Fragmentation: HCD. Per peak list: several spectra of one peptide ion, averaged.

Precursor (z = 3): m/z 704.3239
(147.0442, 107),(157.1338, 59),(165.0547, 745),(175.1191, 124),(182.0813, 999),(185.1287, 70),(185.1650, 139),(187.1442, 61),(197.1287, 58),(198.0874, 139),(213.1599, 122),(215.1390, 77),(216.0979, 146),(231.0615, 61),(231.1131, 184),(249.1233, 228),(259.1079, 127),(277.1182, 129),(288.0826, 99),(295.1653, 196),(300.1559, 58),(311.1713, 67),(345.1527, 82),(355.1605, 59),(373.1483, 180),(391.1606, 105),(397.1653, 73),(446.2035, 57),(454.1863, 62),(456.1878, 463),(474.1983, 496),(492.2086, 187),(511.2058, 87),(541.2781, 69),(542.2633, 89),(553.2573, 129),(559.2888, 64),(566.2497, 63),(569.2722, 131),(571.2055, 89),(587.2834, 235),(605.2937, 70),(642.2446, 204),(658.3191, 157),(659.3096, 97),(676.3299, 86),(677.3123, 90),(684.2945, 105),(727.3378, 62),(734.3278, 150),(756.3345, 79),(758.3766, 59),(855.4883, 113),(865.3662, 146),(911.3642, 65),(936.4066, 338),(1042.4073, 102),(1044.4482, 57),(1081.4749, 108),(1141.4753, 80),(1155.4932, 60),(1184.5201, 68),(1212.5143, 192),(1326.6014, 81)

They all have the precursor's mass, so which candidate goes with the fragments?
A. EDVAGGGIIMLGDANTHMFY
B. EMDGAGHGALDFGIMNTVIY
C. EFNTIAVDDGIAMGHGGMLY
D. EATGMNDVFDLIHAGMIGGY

Option C: EFNTIAVDDGIAMGHGGMLY. Count of matched b and y ions: 1 for A, 2 for B, 11 for C and 1 for D.

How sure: 0.99
Labelled peaks: {"182.0813": "y1", "474.1983": "b4-H2O", "936.4066": "y9", "587.2834": "b5-H2O", "249.1233": "a2", "295.1653": "y2", "492.2086": "b4", "373.1483": "b3-H2O", "658.3191": "b6-H2O", "734.3278": "y7", "865.3662": "y8", "216.0979": "NT internal", "198.0874": "NT-H2O internal", "277.1182": "b2", "259.1079": "b2-H2O", "391.1606": "b3", "288.0826": "DDG internal", "659.3096": "b6-NH3", "677.3123": "y6", "676.3299": "b6", "215.1390": "TI internal", "397.1653": "AMGH internal", "185.1287": "IA internal", "605.2937": "b5", "187.1442": "TI-CO internal", "231.0615": "DD internal", "758.3766": "b7-NH3", "157.1338": "IA-CO internal", "197.1287": "TI-H2O internal"}